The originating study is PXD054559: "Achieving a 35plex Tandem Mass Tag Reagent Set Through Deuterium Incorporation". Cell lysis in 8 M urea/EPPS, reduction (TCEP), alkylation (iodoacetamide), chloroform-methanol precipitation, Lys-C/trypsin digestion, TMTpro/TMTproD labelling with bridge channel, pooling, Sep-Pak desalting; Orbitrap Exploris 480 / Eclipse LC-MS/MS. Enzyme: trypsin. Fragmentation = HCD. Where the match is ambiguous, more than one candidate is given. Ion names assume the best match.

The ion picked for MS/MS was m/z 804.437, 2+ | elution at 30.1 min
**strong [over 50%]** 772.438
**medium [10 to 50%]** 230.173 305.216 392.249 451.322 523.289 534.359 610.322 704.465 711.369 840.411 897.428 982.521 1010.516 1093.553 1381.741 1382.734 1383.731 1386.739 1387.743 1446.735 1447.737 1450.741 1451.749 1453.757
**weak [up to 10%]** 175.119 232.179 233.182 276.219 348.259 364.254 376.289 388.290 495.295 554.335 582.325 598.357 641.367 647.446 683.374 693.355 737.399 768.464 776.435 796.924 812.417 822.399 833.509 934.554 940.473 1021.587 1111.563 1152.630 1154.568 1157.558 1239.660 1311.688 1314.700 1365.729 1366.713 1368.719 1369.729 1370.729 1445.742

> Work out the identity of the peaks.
{"451.322": "y1", "598.357": "y2", "768.464": "y4", "392.249": "b1", "523.289": "b2", "610.322": "b3", "711.369": "b4", "840.411": "b5", "897.428": "b6", "1010.516": "b7", "1157.558": "b8", "534.359": "y2-CH4SO", "647.446": "y3-CH4SO", "704.465": "y4-CH4SO", "833.509": "y5-CH4SO", "934.554": "y6-CH4SO", "1021.587": "y7-CH4SO", "1152.630": "y8-CH4SO", "693.355": "b4-H2O", "822.399": "b5-H2O", "1093.553": "b8-CH4SO", "364.254": "a1", "495.295": "a2", "582.325": "a3", "683.374": "a4", "812.417": "a5", "982.521": "a7", "772.438": "parent-CH4SO^2", "305.216": "cleaved tag"}

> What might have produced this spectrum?
- [TMTpro]-SMSTEGLM[Oxidation]K[TMTpro] (0.99)